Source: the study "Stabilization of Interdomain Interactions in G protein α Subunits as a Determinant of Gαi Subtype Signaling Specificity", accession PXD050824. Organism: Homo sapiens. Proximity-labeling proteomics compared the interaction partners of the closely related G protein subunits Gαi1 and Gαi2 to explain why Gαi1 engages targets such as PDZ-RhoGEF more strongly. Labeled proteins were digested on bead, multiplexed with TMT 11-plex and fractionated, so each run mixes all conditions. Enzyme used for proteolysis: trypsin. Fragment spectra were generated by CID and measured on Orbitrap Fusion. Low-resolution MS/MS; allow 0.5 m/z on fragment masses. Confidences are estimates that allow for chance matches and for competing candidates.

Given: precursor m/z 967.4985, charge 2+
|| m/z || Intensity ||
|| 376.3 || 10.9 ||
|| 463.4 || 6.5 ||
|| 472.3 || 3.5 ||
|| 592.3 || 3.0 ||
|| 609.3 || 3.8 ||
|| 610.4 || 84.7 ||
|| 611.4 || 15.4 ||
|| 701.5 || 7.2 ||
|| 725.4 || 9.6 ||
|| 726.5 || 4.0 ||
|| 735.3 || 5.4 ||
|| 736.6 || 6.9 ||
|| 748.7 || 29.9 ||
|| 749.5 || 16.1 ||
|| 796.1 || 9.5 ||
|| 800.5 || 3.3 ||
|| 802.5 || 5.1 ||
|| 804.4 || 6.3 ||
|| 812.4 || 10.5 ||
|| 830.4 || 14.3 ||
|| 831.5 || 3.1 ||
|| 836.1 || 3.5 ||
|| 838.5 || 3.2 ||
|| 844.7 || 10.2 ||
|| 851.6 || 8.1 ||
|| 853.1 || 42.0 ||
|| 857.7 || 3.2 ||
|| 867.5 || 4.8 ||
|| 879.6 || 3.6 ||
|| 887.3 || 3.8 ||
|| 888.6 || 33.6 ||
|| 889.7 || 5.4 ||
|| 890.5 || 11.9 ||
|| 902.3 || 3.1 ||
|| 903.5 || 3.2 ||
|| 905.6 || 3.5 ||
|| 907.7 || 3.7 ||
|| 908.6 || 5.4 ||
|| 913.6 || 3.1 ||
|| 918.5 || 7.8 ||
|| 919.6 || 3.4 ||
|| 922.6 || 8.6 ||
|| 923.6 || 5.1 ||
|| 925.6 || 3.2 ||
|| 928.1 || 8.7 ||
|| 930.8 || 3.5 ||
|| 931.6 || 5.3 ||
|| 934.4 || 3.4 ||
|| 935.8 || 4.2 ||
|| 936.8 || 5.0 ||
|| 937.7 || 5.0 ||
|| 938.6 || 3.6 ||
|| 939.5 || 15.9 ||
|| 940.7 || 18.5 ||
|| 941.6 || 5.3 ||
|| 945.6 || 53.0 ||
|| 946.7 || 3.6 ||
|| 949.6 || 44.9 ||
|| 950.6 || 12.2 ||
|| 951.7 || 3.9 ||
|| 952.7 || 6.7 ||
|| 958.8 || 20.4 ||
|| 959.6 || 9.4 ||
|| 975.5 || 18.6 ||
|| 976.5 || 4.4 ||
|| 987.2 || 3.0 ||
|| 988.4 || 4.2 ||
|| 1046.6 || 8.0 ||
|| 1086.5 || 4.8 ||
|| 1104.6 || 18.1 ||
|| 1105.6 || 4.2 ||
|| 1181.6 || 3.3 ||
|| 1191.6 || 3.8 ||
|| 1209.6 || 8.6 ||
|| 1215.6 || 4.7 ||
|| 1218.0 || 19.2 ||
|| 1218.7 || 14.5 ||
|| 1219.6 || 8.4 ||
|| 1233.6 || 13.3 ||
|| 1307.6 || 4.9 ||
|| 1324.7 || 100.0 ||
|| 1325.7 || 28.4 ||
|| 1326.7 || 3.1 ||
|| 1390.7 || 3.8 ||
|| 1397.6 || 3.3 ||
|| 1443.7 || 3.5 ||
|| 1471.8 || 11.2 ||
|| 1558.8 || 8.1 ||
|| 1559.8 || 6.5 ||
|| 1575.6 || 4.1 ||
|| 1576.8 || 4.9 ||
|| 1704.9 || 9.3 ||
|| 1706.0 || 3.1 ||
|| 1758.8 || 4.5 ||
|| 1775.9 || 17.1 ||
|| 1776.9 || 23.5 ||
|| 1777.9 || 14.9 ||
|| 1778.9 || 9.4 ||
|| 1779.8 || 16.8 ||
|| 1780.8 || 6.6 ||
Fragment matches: 376.3 y1 +K(+229.16), 463.4 y2 +S, 610.4 y3 +F, 725.4 y4 +D, 888.6 y5 +Y, 975.5 y6 +S, 1104.6 y7 +E, 1233.6 y8 +E, 796.1 y9++ +K(+229.16), 1704.9 y10 +N, 853.1 y10++, 701.5 b4, 830.4 b5 +E, 1046.6 b7 +ES, 1209.6 b8 +Y, 1324.7 b9 +D, 1471.8 b10 +F, 1558.8 b11 +S, 592.3 y3-H2O, 1086.5 y7-H2O, 1215.6 y8-H2O, 812.4 b5-H2O, 1191.6 b8-H2O, 1307.6 b9-NH3, 802.5 a5, 931.6 a6, 1181.6 a8, 1443.7 a10, 958.8 parent-H2O++, 611.4 y3 M+1, 726.5 y4 M+1, 831.5 b5 M+1, 889.7 y5 M+1, 976.5 y6 M+1, 1105.6 y7 M+1, 1325.7 b9 M+1, 1559.8 b11 M+1, 1706.0 y10 M+1
Peptide: TQNK(+229.16)EESYDFSK(+229.16), very strong
Modifications: a TMT 6/10/11-plex tag on K4 and a TMT 6/10/11-plex tag on K12; Elemental formula: C79[13C]8H134N18[15N]2O29; Mass error: -0.5 ppm; Bonds covered: 10 of 11; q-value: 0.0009; Protein match: Tight junction protein 2 (TJP2, Q9UDY2); Observed mass: 1932.982 Da; Residues whose order the peaks leave open: T1-Q2